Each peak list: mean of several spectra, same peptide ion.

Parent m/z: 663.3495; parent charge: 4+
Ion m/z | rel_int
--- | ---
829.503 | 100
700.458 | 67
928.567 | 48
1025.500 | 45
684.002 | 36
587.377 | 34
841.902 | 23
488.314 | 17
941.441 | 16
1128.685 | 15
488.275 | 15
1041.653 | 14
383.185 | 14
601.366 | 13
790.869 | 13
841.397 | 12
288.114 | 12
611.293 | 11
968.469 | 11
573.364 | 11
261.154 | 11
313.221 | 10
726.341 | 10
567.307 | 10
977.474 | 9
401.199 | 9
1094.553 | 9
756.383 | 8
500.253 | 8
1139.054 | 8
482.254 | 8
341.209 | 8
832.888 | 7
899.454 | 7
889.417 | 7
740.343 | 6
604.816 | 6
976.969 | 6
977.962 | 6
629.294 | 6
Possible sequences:
* IFIGGLPASLTEDELKDHFSLYGK, 0.90
Modified residues: none | Molecular formula: C123H188N28O37 | Calculated monoisotopic mass: 2649.3690 Da | Cleavages seen: 11 of 23 | Order not shown by the fragments: I1-F2, S9-L10, D13-L15, K16-F19, S20-K24
Labelled peaks: y5 567.307, y9 1094.553, y12(2+) 726.341, y13(2+) 790.869, y14(2+) 841.397, y16(2+) 941.441, y17(2+) 976.969, y18(2+) 1025.500, y18(3+) 684.002, y21(2+) 1139.054, b2 261.154, b5 488.275, b6 601.366, y14-NH3(2+) 832.888, y15-NH3(2+) 889.417, y17-NH3(2+) 968.469, a6 573.364, IGGL internal 341.209, y14(2+) iso1 841.902, y17(2+) iso1 977.474, y17(2+) iso2 977.962

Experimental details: The sample comes from Zea mays. The technique used to fragment the peptides was CID.